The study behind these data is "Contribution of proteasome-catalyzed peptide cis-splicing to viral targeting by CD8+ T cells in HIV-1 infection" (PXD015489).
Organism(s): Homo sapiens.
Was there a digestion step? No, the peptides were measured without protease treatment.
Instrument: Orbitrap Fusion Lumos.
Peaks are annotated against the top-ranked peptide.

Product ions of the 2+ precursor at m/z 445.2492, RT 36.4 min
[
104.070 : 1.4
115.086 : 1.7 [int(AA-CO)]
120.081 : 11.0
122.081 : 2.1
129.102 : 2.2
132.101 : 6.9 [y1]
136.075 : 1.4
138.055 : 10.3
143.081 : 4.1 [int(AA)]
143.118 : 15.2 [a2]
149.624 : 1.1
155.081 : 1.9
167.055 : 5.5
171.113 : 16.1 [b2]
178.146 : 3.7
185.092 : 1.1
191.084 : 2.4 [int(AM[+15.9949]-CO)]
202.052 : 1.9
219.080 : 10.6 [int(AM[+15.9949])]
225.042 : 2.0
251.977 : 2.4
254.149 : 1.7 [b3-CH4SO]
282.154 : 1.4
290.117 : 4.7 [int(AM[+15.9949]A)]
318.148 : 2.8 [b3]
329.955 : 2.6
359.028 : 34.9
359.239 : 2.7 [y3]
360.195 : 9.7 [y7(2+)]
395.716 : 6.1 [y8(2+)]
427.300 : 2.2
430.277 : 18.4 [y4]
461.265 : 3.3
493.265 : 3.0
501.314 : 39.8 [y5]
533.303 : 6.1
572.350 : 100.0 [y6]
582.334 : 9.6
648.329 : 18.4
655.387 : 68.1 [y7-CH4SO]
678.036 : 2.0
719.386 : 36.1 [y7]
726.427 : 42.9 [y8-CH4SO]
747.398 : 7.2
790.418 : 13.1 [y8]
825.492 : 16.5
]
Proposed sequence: VAM[+15.9949]AAARAL (confidence 0.99)
Modified residues: oxidation on M3
Chemical formula: C37H68N12O11S
Calculated monoisotopic mass: 888.4851 Da
Explained intensity: 72%
Bond coverage: 7 of 8
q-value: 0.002
From protein: Nucleolar protein 9 (NOP9, Q86U38)
Residues: 471-479
Species: Homo sapiens
Measured neutral mass: 888.484 Da